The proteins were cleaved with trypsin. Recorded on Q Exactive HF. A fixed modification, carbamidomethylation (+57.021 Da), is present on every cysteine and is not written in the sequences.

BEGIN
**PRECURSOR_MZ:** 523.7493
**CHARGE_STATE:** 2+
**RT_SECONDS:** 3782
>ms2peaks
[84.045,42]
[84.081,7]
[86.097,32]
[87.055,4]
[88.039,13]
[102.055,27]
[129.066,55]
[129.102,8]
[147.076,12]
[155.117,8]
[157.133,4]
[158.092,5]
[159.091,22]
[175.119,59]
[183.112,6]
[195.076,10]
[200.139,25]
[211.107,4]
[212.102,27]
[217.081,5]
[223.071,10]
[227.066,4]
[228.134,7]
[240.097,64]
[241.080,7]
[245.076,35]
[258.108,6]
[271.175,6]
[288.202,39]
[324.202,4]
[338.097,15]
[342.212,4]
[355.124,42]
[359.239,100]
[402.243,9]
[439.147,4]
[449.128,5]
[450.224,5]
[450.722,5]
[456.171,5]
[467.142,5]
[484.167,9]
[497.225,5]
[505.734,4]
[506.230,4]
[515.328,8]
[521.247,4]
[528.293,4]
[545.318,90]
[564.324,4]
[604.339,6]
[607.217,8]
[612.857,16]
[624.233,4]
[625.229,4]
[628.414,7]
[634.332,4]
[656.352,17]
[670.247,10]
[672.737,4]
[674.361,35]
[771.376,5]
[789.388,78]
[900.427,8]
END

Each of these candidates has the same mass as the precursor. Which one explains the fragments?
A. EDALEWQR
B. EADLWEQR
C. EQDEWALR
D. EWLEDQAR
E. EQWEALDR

Choice C, EQDEWALR.

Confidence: 99%
What each peak is:
- 175.119: y(1) +R
- 288.202: y(2) +L
- 359.239: y(3) +A
- 545.318: y(4) +W
- 674.361: y(5) +E
- 789.388: y(6) +D
- 258.108: b(2) +EQ
- 158.092: y(1)-NH3
- 271.175: y(2)-NH3
- 342.212: y(3)-NH3
- 528.293: y(4)-NH3
- 656.352: y(5)-H2O
- 771.376: y(6)-H2O
- 900.427: y(7)-NH3
- 450.224: y(7)-H2O(2+)
- 240.097: b(2)-H2O
- 241.080: b(2)-NH3
- 355.124: b(3)-H2O
- 484.167: b(4)-H2O
- 670.247: b(5)-H2O
- 102.055: a(1)
- 217.081: int(DE-CO)
- 227.066: int(DE-H2O)
- 245.076: int(DE)
- 84.045: Imm-E-H2O
- 86.097: Imm-L/I
- 88.039: Imm-D
- 159.091: Imm-W
- 450.722: y(7)-H2O(2+) 13C